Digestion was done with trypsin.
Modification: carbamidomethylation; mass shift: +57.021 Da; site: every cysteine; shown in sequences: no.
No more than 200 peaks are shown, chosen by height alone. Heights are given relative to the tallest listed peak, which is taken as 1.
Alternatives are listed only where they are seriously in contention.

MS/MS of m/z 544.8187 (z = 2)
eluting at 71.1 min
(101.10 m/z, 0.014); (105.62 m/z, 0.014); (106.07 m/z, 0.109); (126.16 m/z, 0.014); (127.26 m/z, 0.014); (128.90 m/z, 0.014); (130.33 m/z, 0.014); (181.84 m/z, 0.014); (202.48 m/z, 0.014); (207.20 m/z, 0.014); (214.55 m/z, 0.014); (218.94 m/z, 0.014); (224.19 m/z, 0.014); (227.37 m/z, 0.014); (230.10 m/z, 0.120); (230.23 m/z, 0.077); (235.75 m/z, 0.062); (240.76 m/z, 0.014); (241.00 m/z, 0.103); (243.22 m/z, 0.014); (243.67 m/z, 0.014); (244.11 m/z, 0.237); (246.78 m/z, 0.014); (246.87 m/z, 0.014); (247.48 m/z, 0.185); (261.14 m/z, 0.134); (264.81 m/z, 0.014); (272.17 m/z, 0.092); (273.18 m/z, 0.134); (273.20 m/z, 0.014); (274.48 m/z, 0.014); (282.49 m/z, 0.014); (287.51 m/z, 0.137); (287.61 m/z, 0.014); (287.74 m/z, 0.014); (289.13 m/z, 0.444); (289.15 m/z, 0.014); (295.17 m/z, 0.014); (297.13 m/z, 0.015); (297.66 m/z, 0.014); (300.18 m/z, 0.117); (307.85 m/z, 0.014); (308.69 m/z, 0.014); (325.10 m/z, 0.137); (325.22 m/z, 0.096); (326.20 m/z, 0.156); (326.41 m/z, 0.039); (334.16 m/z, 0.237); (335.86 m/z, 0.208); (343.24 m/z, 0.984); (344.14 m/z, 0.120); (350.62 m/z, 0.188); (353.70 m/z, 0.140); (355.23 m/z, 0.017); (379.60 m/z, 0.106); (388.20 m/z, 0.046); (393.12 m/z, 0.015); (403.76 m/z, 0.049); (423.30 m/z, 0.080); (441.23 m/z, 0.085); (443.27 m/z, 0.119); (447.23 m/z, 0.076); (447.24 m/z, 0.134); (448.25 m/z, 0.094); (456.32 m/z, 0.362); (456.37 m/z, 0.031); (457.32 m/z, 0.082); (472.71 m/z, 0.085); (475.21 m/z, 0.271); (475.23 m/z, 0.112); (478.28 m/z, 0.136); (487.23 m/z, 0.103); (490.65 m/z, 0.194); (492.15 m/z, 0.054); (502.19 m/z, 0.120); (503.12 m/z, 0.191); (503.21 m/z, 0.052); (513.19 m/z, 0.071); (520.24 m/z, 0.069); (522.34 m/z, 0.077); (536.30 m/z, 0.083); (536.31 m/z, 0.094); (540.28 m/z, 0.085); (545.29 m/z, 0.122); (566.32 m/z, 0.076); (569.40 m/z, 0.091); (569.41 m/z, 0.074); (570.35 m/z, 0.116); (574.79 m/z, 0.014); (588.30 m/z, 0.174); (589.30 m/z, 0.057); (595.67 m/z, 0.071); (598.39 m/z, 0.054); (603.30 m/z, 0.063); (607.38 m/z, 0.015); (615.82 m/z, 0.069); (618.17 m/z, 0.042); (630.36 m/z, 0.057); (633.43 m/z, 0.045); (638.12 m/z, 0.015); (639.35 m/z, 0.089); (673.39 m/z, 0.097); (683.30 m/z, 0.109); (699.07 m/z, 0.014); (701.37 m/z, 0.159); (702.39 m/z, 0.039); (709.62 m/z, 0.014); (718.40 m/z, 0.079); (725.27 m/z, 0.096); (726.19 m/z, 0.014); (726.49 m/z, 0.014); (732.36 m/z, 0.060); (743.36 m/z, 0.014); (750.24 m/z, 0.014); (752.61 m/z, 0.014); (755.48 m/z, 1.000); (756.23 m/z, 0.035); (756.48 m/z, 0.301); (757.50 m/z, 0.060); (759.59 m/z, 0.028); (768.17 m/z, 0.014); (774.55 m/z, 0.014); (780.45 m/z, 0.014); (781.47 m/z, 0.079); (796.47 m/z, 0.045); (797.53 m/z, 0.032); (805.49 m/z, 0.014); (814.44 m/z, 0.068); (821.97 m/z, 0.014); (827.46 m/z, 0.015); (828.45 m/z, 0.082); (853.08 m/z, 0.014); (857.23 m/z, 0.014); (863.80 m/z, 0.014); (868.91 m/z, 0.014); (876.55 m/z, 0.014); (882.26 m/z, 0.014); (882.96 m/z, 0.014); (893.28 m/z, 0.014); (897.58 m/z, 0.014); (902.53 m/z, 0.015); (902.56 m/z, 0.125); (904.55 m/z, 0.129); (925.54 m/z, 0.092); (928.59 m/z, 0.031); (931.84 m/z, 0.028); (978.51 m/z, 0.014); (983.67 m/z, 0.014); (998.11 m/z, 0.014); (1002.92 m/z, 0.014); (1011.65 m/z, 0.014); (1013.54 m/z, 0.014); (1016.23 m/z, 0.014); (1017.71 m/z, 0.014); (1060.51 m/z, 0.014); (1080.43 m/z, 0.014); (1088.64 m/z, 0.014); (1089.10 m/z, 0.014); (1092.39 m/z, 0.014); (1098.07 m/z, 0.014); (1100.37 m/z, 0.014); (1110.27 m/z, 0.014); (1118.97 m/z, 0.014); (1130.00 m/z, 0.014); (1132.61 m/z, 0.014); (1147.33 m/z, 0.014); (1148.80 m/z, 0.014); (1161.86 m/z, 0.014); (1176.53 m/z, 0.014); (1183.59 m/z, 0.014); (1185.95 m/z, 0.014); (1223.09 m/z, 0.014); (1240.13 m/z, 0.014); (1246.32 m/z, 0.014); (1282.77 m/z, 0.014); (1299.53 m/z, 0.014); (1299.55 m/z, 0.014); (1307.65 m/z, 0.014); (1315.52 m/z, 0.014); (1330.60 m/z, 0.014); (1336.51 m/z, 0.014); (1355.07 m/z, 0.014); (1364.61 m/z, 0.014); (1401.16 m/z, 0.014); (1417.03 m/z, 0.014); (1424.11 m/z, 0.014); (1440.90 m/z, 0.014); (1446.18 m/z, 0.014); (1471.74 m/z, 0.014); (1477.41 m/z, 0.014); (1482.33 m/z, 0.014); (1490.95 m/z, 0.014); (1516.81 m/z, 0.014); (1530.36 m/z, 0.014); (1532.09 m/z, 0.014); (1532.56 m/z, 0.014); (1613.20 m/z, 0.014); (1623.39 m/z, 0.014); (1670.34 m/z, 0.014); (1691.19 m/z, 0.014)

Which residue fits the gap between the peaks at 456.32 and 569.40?
They sit 113.08 apart, and that matches leucine or isoleucine (L/I) (residue mass 113.08).

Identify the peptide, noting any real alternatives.
1) WFWLLPVK (near certain, 99%)

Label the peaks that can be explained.
y3 +PVK at 343.24, y4 +L at 456.32, y5 +L at 569.40, y6 +W at 755.48, y7 +F at 902.56, b2 +WF at 334.16, b3 +W at 520.24, y3-18 at 325.22, y7-17(2+) at 443.27, precursor-17(2+) at 536.30, int LLPV at 423.30, int FWL at 447.24, y4 M+1 at 457.32, y6 M+1 at 756.48

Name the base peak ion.
Ion y6 is the peak at m/z 755.48: the last 6 residues (WLLPVK), charge 1+.

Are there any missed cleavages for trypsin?
Zero missed sites.

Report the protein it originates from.
HEAT repeat-containing protein 1 (HEATR1, Q9H583), residues 160 to 167.

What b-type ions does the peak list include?
b2 and b3.